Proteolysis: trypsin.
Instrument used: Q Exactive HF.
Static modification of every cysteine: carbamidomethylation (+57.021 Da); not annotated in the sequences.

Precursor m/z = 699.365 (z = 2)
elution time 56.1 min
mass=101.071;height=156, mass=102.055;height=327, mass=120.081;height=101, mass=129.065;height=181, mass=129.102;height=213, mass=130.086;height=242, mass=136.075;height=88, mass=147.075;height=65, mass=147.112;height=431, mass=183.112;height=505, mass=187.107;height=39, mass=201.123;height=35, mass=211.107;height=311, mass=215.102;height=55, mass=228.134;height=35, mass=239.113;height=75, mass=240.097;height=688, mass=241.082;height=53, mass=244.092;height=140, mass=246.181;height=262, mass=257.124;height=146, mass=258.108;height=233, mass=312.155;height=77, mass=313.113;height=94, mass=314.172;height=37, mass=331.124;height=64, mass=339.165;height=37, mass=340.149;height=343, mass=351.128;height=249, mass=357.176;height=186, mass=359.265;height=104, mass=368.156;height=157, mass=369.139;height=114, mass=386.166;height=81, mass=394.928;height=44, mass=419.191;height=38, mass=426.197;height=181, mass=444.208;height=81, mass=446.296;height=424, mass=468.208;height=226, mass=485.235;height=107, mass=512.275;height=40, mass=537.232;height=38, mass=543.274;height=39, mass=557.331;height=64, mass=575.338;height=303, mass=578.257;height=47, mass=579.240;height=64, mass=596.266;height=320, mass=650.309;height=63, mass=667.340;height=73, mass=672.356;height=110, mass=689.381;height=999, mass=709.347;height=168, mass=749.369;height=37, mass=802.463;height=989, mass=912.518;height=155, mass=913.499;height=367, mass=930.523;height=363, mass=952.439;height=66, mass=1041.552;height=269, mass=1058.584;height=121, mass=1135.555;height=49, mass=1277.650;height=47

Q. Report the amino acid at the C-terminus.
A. That is lysine (K).

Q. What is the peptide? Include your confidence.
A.
1. [Gln->pyro-Glu]-QVEQQLNESLVK (prob. 99%)

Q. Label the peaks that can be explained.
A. {"y1": 147.11, "y2": 246.18, "y3": 359.27, "y4": 446.30, "y5": 575.34, "y6": 689.38, "y7": 802.46, "y8": 930.52, "y9": 1058.58, "b2": 211.11, "b3": 340.15, "b4": 468.21, "b5": 596.27, "b6": 709.35, "b8": 952.44, "y1-H2O": 129.10, "y1-NH3": 130.09, "y5-H2O": 557.33, "y6-NH3": 672.36, "y8-H2O": 912.52, "y8-NH3": 913.50, "y9-NH3": 1041.55, "b5-H2O": 578.26, "b5-NH3": 579.24, "a2": 183.11, "a3": 312.16, "internal-SL": 201.12, "internal-LN": 228.13, "internal-EQ-H2O": 240.10, "internal-NE": 244.09, "internal-QQ": 257.12, "internal-EQ": 258.11, "internal-NES-H2O": 313.11, "internal-NES": 331.12, "internal-VEQ-H2O": 339.17, "internal-VEQ": 357.18, "internal-EQQ-H2O": 368.16, "internal-EQQ": 386.17, "internal-LNES": 444.21, "internal-VEQQ": 485.24, "imm. Q": 101.07, "imm. E": 102.06}

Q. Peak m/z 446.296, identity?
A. The peak at m/z 446.296 comes from y4, that is, the last 4 residues (SLVK), charge 1+.

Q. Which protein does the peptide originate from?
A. Paramyosin (A0A3Q0KFC9), residues 1261 to 1272; number of other genes with the same peptide: 1.